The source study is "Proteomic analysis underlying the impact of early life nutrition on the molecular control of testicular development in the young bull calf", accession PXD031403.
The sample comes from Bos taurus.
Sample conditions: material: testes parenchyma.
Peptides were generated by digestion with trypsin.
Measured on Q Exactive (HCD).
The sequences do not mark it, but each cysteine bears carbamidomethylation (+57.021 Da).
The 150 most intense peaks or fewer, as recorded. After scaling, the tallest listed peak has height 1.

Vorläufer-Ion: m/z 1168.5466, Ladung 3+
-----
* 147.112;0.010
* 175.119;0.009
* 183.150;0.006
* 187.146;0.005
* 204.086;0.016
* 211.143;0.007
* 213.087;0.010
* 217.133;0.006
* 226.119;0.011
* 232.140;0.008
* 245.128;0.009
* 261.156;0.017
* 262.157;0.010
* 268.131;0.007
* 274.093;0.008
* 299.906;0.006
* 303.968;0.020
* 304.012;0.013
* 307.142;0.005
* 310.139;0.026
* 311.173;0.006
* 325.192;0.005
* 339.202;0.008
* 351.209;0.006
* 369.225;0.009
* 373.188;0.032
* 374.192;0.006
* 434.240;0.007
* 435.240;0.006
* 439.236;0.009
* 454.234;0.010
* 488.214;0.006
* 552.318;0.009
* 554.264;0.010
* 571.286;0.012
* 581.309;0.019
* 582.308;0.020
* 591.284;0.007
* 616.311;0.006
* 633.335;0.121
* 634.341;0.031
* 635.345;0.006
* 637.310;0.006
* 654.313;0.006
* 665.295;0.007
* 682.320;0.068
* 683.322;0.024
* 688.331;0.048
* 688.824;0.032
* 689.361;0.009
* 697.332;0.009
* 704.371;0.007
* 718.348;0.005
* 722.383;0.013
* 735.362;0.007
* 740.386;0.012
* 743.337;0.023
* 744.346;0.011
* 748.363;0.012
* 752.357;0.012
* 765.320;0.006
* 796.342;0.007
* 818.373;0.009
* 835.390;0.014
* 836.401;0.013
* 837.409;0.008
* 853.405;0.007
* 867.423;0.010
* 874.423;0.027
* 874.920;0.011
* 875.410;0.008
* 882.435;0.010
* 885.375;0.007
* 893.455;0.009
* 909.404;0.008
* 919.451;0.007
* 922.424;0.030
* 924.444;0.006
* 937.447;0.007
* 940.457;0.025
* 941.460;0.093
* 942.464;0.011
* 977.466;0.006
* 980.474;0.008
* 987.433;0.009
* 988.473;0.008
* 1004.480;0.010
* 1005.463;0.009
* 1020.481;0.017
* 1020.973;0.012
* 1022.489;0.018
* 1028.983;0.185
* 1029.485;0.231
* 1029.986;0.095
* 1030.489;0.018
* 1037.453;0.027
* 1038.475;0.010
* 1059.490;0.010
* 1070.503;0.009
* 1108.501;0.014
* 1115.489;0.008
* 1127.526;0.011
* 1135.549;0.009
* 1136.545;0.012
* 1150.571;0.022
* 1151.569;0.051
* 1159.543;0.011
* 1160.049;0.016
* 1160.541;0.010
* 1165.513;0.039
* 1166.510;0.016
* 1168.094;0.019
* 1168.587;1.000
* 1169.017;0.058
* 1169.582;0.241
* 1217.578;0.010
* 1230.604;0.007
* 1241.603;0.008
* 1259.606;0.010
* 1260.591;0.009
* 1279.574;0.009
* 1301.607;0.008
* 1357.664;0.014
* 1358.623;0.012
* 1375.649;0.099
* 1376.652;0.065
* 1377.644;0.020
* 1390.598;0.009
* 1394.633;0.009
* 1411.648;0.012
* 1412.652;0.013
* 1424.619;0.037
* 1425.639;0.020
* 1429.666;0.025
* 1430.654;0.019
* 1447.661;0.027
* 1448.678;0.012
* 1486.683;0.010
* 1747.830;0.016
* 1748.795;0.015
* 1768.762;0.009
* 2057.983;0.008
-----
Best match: STPVNQLGSADFTEPPDPFQPLGADSSDPFQNK (confidence 0.99)
Bond coverage: 16 of 32
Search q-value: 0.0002
Organism: Bos taurus
Order not fixed by the main ion series: S1-L7, G8-D11, T13-E14, P15-D17, P18-F19, P21-L22, P29-Q31
Interpreted peaks:
mz,ion
147.112,y1
183.150,int(PL-CO)
211.143,int(PL)
213.087,int(PD)
217.133,int(PF-CO)
226.119,int(QP)
245.128,int(PF)
261.156,y2
268.131,b3-H2O
310.139,int(PPD)
311.173,int(PVN)
339.202,int(QPL)
373.188,int(PFQ)
374.192,int(PFQ) iso1
488.214,int(DPFQ)
554.264,int(PPDPF)
616.311,y5-NH3
633.335,y5
634.341,y5 iso1
635.345,y5 iso2
682.320,int(PPDPFQ)
683.322,int(PPDPFQ) iso1
688.331,y13^2
722.383,b7-H2O
740.386,b7
748.363,y6
752.357,y14^2
818.373,y7-NH3
835.390,y7
867.423,b9-NH3
874.423,y16^2
874.920,y16^2 iso1
922.424,y8
1020.481,y19-NH3^2
1028.983,y19^2
1029.485,y19^2 iso1
1029.986,y19^2 iso2
1030.489,y19^2 iso3
1037.453,y9
1070.503,b11
1108.501,y10
1165.513,y11
1166.510,y11 iso1
1217.578,b12
1260.591,y12-H2O
1301.607,b13-NH3
1358.623,y13-NH3
1375.649,y13
1376.652,y13 iso1
1377.644,y13 iso2
1429.666,b14-H2O
1447.661,b14
1486.683,y14-NH3
1747.830,y16